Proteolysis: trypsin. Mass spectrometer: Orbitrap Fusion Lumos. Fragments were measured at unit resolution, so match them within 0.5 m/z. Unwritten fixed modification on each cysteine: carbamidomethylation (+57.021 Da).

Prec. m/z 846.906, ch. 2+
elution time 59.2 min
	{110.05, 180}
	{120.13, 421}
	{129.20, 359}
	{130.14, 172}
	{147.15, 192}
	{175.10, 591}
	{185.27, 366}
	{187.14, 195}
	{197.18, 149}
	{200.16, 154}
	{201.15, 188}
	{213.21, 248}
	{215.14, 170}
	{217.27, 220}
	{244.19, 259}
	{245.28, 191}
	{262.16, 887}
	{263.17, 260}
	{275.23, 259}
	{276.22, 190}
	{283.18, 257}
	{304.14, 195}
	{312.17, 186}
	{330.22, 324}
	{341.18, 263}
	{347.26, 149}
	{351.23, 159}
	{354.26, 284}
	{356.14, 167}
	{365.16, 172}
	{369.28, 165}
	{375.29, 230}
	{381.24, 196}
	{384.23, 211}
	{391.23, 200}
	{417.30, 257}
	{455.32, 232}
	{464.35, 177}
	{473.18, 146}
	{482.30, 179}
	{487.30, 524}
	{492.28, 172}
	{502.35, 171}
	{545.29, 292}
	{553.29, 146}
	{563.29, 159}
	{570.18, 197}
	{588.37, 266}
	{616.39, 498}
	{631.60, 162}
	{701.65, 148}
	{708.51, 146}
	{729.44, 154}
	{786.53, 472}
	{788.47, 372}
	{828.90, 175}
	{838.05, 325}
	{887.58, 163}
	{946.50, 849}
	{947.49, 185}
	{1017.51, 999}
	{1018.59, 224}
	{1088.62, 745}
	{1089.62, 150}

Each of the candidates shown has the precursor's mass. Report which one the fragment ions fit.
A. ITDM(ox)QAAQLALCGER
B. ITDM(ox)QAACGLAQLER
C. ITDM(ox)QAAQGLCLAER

Candidate B: ITDM(ox)QAACGLAQLER.

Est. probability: 99%
What each peak is: 175.10 (y1 +R), 304.14 (y2 +E), 417.30 (y3 +L), 545.29 (y4 +Q), 616.39 (y5 +A), 729.44 (y6 +L), 786.53 (y7 +G), 946.50 (y8 +C), 1017.51 (y9 +A), 1088.62 (y10 +A), 215.14 (b2 +IT), 330.22 (b3 +D), 197.18 (b2-H2O), 312.17 (b3-H2O), 588.37 (b5-NH3), 187.14 (a2), 838.05 (prec-H2O 2+), 947.49 (y8 M+1), 1018.59 (y9 M+1), 1089.62 (y10 M+1)